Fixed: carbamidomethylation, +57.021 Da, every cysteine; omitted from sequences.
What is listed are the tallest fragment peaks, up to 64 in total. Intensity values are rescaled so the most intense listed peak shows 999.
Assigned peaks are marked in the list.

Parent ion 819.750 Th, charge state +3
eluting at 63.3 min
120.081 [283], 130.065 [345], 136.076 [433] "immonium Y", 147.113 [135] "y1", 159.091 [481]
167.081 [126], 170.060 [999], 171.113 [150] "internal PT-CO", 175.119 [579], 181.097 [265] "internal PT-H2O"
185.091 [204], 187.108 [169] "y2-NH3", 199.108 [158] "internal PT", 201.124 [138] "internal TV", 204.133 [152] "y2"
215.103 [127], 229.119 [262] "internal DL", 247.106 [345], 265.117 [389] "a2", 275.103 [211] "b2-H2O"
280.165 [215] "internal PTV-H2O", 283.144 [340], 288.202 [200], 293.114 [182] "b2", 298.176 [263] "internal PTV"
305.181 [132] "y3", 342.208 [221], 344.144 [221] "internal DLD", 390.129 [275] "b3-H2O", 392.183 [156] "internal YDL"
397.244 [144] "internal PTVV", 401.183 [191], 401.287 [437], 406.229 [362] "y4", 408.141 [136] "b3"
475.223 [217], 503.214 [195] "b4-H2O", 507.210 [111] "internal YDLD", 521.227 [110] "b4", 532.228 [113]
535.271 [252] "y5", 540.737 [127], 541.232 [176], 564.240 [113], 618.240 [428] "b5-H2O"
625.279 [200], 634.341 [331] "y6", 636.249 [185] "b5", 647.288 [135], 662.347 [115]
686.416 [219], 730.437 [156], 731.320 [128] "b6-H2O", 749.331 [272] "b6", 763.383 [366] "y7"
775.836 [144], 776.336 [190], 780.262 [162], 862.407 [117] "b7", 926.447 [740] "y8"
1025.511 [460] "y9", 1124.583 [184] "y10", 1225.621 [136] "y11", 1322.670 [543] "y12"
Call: EYDLDLITTAPTVVYEVETTGK
Match confidence: 99%
PTMs: none; Chemical formula: C110H173N23O40; Monoisotopic mass: 2456.2210 Da; Cleavages seen: 18 of 21; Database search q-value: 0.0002; Measured neutral mass: 2456.228 Da; Order not fixed by the main ion series: E1-Y2, T8-A10

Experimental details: Enzyme: trypsin. Instrument used: Q Exactive. Fragmentation used: HCD.